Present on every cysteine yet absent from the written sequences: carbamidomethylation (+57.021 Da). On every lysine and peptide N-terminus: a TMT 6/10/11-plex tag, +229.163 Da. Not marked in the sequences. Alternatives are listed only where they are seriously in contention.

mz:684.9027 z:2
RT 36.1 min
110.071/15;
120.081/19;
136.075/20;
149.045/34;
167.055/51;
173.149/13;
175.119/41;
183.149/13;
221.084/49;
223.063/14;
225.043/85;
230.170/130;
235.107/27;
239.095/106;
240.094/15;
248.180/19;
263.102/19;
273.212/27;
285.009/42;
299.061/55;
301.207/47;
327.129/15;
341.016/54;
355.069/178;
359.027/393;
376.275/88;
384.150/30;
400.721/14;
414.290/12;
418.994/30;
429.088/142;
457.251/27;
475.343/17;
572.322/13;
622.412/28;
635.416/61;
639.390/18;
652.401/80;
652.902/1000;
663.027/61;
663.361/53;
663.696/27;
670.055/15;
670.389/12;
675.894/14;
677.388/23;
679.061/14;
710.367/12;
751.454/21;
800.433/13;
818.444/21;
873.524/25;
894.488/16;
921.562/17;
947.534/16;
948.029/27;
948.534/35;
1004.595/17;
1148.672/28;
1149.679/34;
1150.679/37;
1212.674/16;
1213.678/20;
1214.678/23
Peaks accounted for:
ion	m/z
F immonium	120.081
tag ion	230.170
a1	273.212
b1	301.207
y1	376.275
y2	475.343
y3	622.412
precursor-CH4SO^2	652.902
precursor-H2O^2	675.894
y4	751.454
y6	921.562
y7-CH4SO	1004.595
Possible sequences:
1. AM[Oxidation]GIEFVK 90%
Modified residues: oxidation on M2 | Formula: C57[13C]8H107N11[15N]2O16S | Calculated mass: 1367.7889 Da | Precursor mass error: +1.5 ppm | Intensity explained: 39% | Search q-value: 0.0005 | Protein: CoB--CoM heterodisulfide reductase iron-sulfur subunit A family protein (DQK91_16370, A0A6P1ZHA7) | Location: 310-317 | Protein's organism: Oceanidesulfovibrio marinus | Order not shown by the fragments: G3-I4

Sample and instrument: Organism: Oceanidesulfovibrio marinus. Sample details: run type: fraction series; strain: CS1; material: cells. The digesting enzyme was trypsin. Mass spectrometer Q Exactive Plus, fragmentation HCD.